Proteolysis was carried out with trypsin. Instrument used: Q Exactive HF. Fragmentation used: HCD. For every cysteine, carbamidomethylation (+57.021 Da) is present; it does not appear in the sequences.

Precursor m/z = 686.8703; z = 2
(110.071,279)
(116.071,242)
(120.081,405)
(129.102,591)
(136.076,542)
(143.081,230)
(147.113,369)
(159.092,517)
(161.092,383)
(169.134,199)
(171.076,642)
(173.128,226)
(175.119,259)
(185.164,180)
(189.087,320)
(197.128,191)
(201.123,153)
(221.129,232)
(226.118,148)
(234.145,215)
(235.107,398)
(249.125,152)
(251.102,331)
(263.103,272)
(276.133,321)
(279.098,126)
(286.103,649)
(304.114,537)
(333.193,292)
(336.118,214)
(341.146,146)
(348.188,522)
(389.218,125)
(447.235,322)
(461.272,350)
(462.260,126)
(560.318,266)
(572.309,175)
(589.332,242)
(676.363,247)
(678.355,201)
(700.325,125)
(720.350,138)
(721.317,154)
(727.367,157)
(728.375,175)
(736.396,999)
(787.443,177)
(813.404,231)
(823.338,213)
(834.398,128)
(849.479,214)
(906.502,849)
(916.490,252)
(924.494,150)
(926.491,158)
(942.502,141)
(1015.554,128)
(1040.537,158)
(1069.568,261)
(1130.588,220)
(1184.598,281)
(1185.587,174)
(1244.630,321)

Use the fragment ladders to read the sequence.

Precursor m/z = 686.8703, charge = 2+, neutral mass = 1371.726 Da.

y series from the C-terminal end, starting value H2O + H+ (19.018):
y1 147.113: +128.095 = K
y2 333.193: +186.080 = W
y3 447.235: +114.042 = N
y4 560.318: +113.083 = L/I
y6 787.443: +227.125 = maybe A + R, or L/I + N, or Q + V; order not shown
y7 916.490: +129.047 = E
y8 1015.554: +99.064 = V
y9 1130.588: +115.034 = D
y10 1244.630: +114.042 = N
Interval from the last y ion to the full peptide (MH+): 128.10 = K

b ions read from the N-terminal end; the starting point is a proton (1.007):
b 700.325: +699.318 = a gap, not read here
b 813.404: +113.079 = L/I
b 926.491: +113.087 = L/I
b 1040.537: +114.046 = N
Subtracting water and the last b ion from MH+: 314.19 = maybe K + W; order not shown

Given the precursor mass, the b ion at 700.325 and the y ion at 787.443 break bonds that are 114.03 apart: N

The matched peptide reads KNDVENILNWK and has a calculated mass of 1371.715 Da. Note that the steps do not separate L from I.

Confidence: 0.90
Peak labels: 129.102 = y1-H2O, 159.092 = Imm-W, 147.113 = y1, 447.235 = y3, 1244.630 = y10, 333.193 = y2, 560.318 = y4, 916.490 = y7, 813.404 = b7, 1130.588 = y9, 678.355 = precursor-NH3^2, 787.443 = y6, 926.491 = b8, 1040.537 = b9, 226.118 = b2-NH3, 341.146 = b3-NH3, 1015.554 = y8, 700.325 = b6
Probably mixed in: STDYGIFQINSK, charge 2, m/z 686.83; its peaks: 189.087 = b2, 234.145 = y2, 304.114 = b3, 348.188 = y3, 461.272 = y4, 589.332 = y5, 736.396 = y6, 849.479 = y7, 906.502 = y8, 1069.568 = y9, 1184.598 = y10